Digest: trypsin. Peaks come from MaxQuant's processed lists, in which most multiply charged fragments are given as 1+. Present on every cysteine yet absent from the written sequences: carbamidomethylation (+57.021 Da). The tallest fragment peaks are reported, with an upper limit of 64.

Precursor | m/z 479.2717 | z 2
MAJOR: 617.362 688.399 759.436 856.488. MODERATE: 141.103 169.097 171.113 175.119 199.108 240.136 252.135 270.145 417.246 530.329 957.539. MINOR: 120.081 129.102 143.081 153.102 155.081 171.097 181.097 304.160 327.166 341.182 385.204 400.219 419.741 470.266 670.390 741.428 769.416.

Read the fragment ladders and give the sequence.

Taking the precursor at m/z 479.2717 with its charge of 2+, we get a neutral mass of 956.529 Da.

y series, C-terminal residue first, counted from water plus a proton (19.018):
y1 175.119: +156.101 = R
y2 304.160: +129.041 = E
y3 417.246: +113.086 = L/I
y4 530.329: +113.083 = L/I
y5 617.362: +87.033 = S
y6 688.399: +71.037 = A
y7 759.436: +71.037 = A
y8 856.488: +97.052 = P
MH+ minus the last y ion: 101.05 = T

Take a proton (1.007) as the start and read the b series from the N-terminus:
b2 199.108: +198.101 = possibly P + T (order not shown)
b3 270.145: +71.037 = A
b4 341.182: +71.037 = A

The matched sequence, TPAASILER, has a theoretical mass of 956.529 Da. Caveat: nothing in these steps tells L from I.

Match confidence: almost certain
Peak annotations: 175.12 y1 | 304.16 y2 | 417.25 y3 | 530.33 y4 | 617.36 y5 | 688.40 y6 | 759.44 y7 | 856.49 y8 | 199.11 b2 | 270.15 b3 | 341.18 b4 | 400.22 y3-NH3 | 670.39 y6-H2O | 741.43 y7-H2O | 419.74 y8-H2O²⁺ | 181.10 b2-H2O | 252.14 b3-H2O | 171.11 a2 | 470.27 precursor-H2O²⁺ | 957.54 precursor | 141.10 internal-PA-CO | 143.08 internal-AA | 169.10 internal-PA | 240.14 internal-PAA | 327.17 internal-PAAS